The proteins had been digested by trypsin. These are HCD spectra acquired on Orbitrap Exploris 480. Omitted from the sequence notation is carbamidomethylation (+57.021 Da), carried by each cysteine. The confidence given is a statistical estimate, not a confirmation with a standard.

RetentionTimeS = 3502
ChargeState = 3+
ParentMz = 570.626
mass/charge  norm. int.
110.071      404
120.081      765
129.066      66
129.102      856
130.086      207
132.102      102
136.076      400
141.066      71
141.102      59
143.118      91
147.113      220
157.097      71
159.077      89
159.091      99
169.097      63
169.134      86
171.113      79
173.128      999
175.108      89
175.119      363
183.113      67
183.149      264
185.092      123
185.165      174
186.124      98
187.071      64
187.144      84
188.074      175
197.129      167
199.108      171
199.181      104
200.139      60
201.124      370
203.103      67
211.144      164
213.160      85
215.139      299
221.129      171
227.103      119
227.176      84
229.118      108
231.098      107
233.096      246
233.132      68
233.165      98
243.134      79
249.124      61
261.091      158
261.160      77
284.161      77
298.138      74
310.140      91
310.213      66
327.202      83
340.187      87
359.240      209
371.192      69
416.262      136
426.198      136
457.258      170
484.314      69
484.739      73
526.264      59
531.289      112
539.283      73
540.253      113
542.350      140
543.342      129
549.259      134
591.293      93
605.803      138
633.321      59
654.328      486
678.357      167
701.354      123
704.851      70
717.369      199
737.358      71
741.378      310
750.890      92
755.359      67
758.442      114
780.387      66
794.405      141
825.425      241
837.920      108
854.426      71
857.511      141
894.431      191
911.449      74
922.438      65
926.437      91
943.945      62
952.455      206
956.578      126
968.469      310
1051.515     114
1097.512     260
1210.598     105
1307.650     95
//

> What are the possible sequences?
SLTTPLEGGHWDIQR
Confidence: 0.99

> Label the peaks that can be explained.
Imm-H at 110.07; Imm-W at 159.09; a2 at 173.13; y1 at 175.12; b2-H2O at 183.11; b2 at 201.12; b3-H2O at 284.16; internal-PLE at 340.19; y3 at 416.26; y8 2+ at 484.74; y4 at 531.29; y9-H2O 2+ at 540.25; y9 2+ at 549.26; internal-PLEGGH at 591.29; y10 2+ at 605.80; y11 2+ at 654.33; y12 2+ at 704.85; y5 at 717.37; y6 at 854.43; y7-NH3 at 894.43; y7 at 911.45; y8 at 968.47; y9 at 1097.51; y10 at 1210.60; y11 at 1307.65
Likely co-fragmented peptide: MEIDNSSVGRHPEFGFDIAR (4+, m/z 570.02): b2 at 261.09; y3 at 359.24; y6 at 678.36; y7 at 825.43; y9 at 1051.52